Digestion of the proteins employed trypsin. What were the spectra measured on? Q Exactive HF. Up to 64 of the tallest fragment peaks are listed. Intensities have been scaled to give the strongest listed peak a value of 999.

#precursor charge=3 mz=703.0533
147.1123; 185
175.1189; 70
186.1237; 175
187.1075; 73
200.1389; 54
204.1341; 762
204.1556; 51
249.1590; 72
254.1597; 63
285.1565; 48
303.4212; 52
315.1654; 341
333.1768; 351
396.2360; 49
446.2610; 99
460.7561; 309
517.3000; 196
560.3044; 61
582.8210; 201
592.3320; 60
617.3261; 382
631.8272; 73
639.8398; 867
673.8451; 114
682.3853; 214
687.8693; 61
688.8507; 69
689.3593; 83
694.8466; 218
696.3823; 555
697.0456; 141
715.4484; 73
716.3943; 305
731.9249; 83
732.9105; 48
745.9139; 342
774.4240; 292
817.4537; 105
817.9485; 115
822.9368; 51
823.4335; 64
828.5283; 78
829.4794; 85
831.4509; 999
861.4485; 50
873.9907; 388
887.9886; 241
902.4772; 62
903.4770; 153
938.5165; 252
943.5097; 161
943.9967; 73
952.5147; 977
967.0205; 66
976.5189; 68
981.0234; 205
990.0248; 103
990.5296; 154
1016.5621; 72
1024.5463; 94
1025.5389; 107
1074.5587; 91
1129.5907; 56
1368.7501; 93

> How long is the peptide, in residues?
Residues: 19.

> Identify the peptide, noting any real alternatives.
RPRPNVAEIMNIVGNIEGK [confident]

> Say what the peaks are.
147.11 y1+; 186.12 y2-H2O+; 187.11 y2-NH3+; 204.13 y2+; 254.16 b2+; 285.16 internal NVA; 315.17 y3-H2O+; 333.18 y3+; 396.24 b7++; 446.26 y4+; 460.76 b8++; 517.30 b9++; 560.30 y5+; 582.82 b10++; 617.33 y6+; 639.84 b11++; 687.87 b12-NH3++; 696.38 b12++; 697.05 parent-H2O+++; 716.39 y7+; 745.91 b13++; 774.42 b14++; 822.94 b15-NH3++; 823.43 b15-NH3++ isotope; 829.48 y8+; 831.45 b15++; 887.99 b16++; 903.48 b8-NH3+; 943.51 y9+; 944.00 b17-NH3++; 952.51 b17++; 967.02 y18-H2O++; 981.02 b18++; 1016.56 b9-NH3+; 1074.56 y10+

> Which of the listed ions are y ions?
y1, y2, y3, y4, y5, y6, y7, y8, y9 and y10.

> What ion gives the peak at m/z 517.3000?
At m/z 517.3000 the ion is b9++, which denotes the first 9 residues (RPRPNVAEI), charge 2+.

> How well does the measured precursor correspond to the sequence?
theoretical_mz=703.0529; error=+0.6 ppm.